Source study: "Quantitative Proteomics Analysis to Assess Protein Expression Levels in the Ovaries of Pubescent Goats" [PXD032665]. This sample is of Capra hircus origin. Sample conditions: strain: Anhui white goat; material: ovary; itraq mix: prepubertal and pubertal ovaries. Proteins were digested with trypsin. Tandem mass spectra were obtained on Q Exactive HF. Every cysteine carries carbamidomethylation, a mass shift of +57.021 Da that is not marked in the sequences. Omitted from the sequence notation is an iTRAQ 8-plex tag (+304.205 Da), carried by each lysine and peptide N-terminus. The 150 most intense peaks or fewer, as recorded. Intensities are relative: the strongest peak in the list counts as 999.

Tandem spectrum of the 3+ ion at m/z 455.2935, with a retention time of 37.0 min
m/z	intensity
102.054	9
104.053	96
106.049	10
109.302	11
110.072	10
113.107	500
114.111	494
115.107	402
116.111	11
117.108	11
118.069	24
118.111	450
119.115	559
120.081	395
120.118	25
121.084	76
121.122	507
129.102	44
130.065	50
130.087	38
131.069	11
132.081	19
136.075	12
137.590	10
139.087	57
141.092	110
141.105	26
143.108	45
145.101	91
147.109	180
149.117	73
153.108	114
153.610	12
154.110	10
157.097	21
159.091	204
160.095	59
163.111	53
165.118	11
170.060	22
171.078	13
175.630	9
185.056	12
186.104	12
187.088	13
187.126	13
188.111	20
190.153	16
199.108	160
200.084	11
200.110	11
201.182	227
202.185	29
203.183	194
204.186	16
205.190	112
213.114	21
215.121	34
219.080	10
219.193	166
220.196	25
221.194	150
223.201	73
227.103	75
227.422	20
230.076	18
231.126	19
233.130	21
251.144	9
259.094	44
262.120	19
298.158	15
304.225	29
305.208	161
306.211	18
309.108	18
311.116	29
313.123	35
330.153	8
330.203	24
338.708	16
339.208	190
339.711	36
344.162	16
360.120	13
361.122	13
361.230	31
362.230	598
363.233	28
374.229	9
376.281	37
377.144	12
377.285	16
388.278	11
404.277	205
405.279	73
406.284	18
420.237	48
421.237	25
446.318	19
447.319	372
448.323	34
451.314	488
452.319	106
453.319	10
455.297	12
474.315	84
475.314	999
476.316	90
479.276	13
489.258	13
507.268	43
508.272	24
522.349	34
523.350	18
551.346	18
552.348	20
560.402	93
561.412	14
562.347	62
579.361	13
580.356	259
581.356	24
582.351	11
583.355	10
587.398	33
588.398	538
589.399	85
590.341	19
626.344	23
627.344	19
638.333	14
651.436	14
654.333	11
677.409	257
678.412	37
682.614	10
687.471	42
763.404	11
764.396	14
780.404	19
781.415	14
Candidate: GILVPEK - 95%
PTMs: only the fixed ones; Chemical formula: C49[13C]14H110N14[15N]2O16; Monoisotopic mass: 1362.8696 Da; Matched intensity: 64%; Order not fixed by the main ion series: none
Peak identities:
| m/z | ion |
|---|---|
| 475.314 | b2 |
| 362.230 | b1 |
| 119.115 | reporter ion |
| 588.398 | b3 |
| 121.122 | reporter ion |
| 113.107 | reporter ion |
| 114.111 | reporter ion |
| 451.314 | y1 |
| 118.111 | reporter ion |
| 115.107 | reporter ion |
| 447.319 | a2 |
| 580.356 | y2 |
| 677.409 | y3 |
| 339.208 | y3++ |
| 305.208 | cleaved tag |
| 199.108 | int PE-CO |
| 452.319 | y1 M+1 |
| 560.402 | a3 |
| 476.316 | b2 M+1 |
| 589.399 | b3 M+1 |
| 227.103 | int PE |
| 562.347 | y2-H2O |
| 687.471 | b4 |
| 678.412 | y3 M+1 |
| 339.711 | y3++ M+1 |
| 448.323 | a2 M+1 |
| 363.233 | b1 M+1 |
| 120.118 | reporter ion |
| 581.356 | y2 M+1 |
| 330.203 | y3-H2O++ |
| 306.211 | cleaved tag M+1 |
| 116.111 | reporter ion |
| 200.110 | int PE-CO M+1 |
| 117.108 | reporter ion |
| 453.319 | y1 M+2 |
| 102.054 | imm. E |